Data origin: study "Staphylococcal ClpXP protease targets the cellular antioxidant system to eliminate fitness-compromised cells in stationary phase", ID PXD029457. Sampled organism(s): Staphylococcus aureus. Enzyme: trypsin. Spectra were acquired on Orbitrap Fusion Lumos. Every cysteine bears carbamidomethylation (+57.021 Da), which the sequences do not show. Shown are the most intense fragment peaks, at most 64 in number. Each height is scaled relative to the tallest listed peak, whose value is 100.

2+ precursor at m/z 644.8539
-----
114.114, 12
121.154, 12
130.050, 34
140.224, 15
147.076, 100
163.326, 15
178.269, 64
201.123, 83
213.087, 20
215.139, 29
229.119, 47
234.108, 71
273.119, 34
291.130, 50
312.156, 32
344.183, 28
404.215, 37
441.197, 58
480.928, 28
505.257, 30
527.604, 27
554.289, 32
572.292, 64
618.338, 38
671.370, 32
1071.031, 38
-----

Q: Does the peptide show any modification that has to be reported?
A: No modification to report.

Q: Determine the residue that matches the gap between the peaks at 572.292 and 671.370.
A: The peaks are 99.078 apart, matching valine (V) with residue mass 99.068.

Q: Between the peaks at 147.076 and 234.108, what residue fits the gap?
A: The difference is 87.032, which corresponds to serine (S), residue mass 87.032.

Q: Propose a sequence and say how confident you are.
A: DLTELVLTLGSQ
How sure: high

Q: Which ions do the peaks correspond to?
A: 130.050: y1-NH3, 147.076: y1, 201.123: a2, 215.139: internal LT, 229.119: b2, 234.108: y2, 273.119: y3-H2O, 291.130: y3, 312.156: b3-H2O, 344.183: internal LTE, 404.215: y4, 441.197: b4-H2O, 505.257: y5, 554.289: b5-H2O, 572.292: b5, 618.338: y6, 671.370: b6

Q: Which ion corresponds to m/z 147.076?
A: At m/z 147.076: y1, corresponding to the last residue (Q), charge 1+.